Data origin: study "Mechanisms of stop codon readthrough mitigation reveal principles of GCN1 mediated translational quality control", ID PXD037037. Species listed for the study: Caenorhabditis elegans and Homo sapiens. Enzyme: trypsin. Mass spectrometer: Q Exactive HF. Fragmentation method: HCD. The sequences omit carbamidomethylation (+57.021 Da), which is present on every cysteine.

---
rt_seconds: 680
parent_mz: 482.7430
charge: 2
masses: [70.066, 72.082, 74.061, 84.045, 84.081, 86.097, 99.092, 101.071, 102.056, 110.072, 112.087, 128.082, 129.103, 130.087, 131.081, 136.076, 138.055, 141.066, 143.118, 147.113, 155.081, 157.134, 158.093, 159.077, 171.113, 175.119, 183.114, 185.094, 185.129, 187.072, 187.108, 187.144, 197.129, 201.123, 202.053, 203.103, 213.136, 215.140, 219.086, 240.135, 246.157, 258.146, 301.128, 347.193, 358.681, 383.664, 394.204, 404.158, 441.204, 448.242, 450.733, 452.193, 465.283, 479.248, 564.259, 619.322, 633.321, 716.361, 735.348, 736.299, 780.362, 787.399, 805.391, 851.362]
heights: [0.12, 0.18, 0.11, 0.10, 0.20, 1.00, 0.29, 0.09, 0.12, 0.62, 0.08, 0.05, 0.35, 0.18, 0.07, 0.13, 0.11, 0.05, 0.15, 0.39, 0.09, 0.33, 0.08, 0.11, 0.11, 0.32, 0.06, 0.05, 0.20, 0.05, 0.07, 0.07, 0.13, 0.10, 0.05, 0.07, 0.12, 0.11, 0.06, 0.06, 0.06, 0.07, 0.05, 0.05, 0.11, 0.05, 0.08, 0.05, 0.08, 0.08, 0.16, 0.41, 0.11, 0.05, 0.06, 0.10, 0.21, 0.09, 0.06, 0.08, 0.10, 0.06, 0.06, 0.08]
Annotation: y1 +K = 147.113; y3 +AE = 347.193; y4 +T = 448.242; y6 +GQ = 633.321; y7 +M[Oxidation] = 780.362; b2 +LA = 185.129; y1-H2O = 129.103; y1-NH3 = 130.087; y2-H2O = 258.146; y7-CH4SO = 716.361; y8-CH4SO = 787.399; a2 = 157.134; int. AM[Oxidation]GQ = 404.158; imm(T) = 74.061; imm(E-H2O) = 84.045; imm(K-NH3) = 84.081; imm(L/I) = 86.097; imm(Q) = 101.071; imm(E) = 102.056
Peptide: LAM[Oxidation]GQTAEK
Probability correct: 99%
Runners-up: none found
Elemental formula: C39H69N11O15S | Calculated monoisotopic mass: 963.4695 Da | Error: +2.0 ppm | Share of listed intensity explained: 42%